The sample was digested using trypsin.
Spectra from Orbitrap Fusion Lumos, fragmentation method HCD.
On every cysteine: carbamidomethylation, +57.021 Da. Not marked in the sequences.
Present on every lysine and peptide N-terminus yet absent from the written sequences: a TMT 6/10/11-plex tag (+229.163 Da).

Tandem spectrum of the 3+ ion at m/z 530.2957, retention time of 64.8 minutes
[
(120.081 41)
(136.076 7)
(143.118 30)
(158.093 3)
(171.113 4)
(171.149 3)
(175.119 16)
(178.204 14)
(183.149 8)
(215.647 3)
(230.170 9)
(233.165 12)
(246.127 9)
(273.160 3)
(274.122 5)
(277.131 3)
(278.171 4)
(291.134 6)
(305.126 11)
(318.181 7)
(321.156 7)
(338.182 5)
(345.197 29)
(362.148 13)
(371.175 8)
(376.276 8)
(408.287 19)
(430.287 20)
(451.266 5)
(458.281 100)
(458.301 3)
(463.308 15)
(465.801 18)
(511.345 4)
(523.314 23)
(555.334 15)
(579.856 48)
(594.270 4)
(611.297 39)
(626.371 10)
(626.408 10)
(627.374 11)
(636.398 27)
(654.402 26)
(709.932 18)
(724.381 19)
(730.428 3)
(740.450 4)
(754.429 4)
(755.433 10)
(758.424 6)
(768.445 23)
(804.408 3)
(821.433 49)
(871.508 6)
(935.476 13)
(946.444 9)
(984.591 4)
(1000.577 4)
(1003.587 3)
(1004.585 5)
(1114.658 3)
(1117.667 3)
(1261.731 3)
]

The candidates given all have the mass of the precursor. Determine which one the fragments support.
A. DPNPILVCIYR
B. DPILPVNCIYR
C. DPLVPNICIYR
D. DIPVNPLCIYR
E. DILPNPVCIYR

Answer D: DIPVNPLCIYR. Tally of matched b and y ions: 5 for A, 6 for B, 9 for C, 12 for D and 6 for E.

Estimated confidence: 99%
Peak identities:
  175.119 y1+
  338.182 y2+
  451.266 y3+
  611.297 y4+
  724.381 y5+
  821.433 y6+
  935.476 y7+
  345.197 b1+
  458.281 b2+
  555.334 b3+
  654.402 b4+
  768.445 b5+
  158.093 y1-NH3+
  321.156 y2-NH3+
  594.270 y4-NH3+
  804.408 y6-NH3+
  636.398 b4-H2O+
  430.287 a2+
  626.408 a4+
  740.450 a5+
  246.127 int. LC-CO
  274.122 int. LC
  371.175 int. PLC
  136.076 imm(Y)
  230.170 cleaved tag